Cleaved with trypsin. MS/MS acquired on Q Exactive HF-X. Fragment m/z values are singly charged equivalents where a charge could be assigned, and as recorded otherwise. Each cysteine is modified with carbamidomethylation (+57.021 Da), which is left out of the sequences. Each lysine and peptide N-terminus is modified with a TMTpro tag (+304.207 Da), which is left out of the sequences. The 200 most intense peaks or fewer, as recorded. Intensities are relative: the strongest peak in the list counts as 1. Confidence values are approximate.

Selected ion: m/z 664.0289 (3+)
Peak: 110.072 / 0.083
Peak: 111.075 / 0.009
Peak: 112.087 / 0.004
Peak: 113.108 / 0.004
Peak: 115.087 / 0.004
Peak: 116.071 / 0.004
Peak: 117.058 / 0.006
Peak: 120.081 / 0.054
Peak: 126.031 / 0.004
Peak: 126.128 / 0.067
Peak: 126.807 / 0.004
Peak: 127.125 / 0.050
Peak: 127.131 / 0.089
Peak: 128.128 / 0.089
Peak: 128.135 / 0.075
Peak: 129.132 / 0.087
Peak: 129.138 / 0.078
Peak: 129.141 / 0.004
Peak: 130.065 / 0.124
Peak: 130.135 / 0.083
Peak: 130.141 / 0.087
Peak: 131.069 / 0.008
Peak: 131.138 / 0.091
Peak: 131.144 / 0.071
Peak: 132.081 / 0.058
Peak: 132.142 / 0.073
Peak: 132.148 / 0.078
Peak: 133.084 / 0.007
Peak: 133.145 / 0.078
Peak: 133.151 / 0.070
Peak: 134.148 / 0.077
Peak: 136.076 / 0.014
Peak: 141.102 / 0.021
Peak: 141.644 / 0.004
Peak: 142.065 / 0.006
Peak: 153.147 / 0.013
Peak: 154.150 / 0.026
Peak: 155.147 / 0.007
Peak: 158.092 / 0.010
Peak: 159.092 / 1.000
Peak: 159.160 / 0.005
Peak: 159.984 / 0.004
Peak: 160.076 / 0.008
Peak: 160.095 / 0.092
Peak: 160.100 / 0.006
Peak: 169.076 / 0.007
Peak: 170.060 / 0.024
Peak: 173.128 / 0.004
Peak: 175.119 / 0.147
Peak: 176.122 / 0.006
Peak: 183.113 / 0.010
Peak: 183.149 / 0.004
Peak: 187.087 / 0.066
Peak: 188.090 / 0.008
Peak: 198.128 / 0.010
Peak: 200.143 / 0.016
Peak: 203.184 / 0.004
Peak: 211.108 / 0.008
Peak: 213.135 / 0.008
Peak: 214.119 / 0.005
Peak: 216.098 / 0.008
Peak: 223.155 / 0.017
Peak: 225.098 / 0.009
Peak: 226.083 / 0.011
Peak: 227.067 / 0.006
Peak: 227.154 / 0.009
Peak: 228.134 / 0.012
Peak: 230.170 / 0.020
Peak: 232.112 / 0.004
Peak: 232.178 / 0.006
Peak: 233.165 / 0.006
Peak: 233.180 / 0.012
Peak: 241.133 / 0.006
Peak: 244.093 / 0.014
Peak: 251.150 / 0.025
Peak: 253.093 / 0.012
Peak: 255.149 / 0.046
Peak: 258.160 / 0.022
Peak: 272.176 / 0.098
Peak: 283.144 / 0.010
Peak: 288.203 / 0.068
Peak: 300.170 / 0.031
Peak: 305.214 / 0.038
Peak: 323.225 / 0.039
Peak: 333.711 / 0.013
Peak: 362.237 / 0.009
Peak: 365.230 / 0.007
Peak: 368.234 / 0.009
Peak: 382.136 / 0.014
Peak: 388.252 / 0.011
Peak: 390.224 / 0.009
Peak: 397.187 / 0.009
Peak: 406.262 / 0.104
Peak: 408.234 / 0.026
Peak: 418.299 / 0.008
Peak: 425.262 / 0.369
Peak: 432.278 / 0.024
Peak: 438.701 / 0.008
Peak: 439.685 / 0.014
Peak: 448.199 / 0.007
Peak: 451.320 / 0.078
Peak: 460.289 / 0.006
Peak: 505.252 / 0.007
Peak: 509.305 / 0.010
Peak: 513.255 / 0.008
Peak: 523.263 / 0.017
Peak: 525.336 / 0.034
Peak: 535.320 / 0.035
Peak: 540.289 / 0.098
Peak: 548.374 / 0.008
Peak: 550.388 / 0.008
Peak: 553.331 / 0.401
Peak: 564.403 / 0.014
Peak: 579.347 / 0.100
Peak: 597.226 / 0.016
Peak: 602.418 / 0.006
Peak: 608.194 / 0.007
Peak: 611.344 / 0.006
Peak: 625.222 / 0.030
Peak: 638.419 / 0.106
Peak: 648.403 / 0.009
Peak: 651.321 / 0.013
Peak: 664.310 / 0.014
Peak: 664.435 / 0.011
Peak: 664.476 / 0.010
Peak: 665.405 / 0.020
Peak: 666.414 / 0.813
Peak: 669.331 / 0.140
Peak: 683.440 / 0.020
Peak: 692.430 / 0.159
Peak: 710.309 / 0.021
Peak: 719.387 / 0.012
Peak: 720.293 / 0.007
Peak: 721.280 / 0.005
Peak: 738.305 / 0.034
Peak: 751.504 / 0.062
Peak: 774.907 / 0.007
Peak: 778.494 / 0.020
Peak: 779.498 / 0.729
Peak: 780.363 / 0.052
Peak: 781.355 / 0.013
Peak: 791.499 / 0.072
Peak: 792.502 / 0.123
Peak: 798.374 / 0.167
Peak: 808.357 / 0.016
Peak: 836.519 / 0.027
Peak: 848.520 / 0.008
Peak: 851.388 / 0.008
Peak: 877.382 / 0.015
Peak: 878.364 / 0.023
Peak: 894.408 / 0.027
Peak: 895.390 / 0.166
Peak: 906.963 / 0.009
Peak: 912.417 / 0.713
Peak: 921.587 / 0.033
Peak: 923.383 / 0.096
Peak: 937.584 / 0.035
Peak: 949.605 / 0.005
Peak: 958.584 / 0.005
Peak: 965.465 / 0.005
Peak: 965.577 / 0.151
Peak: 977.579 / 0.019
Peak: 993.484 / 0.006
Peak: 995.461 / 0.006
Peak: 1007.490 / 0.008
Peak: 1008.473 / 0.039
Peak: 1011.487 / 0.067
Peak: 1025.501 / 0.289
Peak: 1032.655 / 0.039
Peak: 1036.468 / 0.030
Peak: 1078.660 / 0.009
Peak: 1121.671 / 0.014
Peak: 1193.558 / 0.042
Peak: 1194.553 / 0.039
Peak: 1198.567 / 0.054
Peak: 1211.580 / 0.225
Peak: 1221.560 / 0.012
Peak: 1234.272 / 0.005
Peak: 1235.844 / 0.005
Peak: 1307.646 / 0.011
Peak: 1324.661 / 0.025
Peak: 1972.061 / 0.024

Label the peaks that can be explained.
175.12 y1 +R; 288.20 y2 +I; 425.26 y3 +H; 213.14 y3^2+; 540.29 y4 +D; 669.33 y5 +E; 798.37 y6 +E; 912.42 y7 +N; 1025.50 y8 +I; 513.26 y8^2+; 1211.58 y9 +W; 1324.66 y10 +I; 406.26 b1 +T; 553.33 b2 +F; 666.41 b3 +L; 779.50 b4 +I; 965.58 b5 +W; 1078.66 b6 +I; 158.09 y1-NH3; 408.23 y3-NH3; 523.26 y4-NH3; 651.32 y5-H2O; 780.36 y6-H2O; 894.41 y7-H2O; 895.39 y7-NH3; 448.20 y7-NH3^2+; 1007.49 y8-H2O; 1008.47 y8-NH3; 1307.65 y10-NH3; 535.32 b2-H2O; 648.40 b3-H2O; 525.34 a2; 638.42 a3; 751.50 a4; 937.58 a5; 216.10 int. NE-CO; 223.16 int. HI-CO; 225.10 int. DH-CO; 226.08 int. NE-H2O; 228.13 int. IN; 244.09 int. NE; 251.15 int. HI; 253.09 int. DH; 272.18 int. IW-CO; 300.17 int. IW; 382.14 int. EDH; 110.07 immonium H; 112.09 immonium R-NH3; 120.08 immonium F; 159.09 immonium W; 305.21 intact tag; 126.13 reporter; 127.13 reporter; 127.13 reporter; 128.13 reporter; 128.14 reporter; 129.13 reporter; 129.14 reporter; 129.14 reporter; 130.14 reporter; 130.14 reporter; 131.14 reporter; 131.14 reporter; 132.14 reporter; 132.15 reporter; 133.15 reporter; 133.15 reporter; 134.15 reporter; 111.08 immonium H M+1; 176.12 y1 M+1

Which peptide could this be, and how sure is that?
TFLIWINEEDHIR [99%]